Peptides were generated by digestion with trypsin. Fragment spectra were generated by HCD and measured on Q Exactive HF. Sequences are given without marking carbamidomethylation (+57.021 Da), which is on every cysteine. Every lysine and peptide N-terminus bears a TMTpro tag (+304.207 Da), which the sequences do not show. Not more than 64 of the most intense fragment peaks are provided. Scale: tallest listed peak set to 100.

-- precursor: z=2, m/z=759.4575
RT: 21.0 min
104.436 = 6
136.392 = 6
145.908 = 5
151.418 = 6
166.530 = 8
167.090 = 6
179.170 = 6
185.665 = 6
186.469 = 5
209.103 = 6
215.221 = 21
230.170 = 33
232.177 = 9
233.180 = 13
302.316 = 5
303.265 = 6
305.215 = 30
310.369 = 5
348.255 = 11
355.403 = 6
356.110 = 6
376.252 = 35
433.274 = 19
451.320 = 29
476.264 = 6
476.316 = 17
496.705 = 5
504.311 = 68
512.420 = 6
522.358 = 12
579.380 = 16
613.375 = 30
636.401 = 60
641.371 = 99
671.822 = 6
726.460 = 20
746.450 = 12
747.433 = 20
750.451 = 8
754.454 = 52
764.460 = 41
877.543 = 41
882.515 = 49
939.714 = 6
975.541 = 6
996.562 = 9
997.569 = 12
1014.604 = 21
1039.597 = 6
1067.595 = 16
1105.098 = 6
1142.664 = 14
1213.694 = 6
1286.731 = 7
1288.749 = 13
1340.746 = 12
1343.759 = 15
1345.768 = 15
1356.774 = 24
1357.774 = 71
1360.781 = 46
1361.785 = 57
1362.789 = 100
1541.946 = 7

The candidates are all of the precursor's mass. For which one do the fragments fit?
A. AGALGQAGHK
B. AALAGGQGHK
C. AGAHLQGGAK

C = AGAHLQGGAK. b and y ion matches: 7 for A, 4 for B and 16 for C.

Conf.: very strong
Assignments: 641.371 -> b4, 504.311 -> b3, 636.401 -> y4, 754.454 -> b5, 882.515 -> b6, 877.543 -> y6, 764.460 -> y5, 376.252 -> b1, 305.215 -> intact tag, 613.375 -> a4, 451.320 -> y1, 1014.604 -> y7, 747.433 -> y5-NH3, 726.460 -> a5, 433.274 -> b2, 476.316 -> a3, 1067.595 -> b9, 579.380 -> y3, 1142.664 -> y9, 522.358 -> y2, 997.569 -> y7-NH3, 348.255 -> a1, 996.562 -> b8, 750.451 -> precursor-H2O++, 1039.597 -> a9, 209.103 -> int AH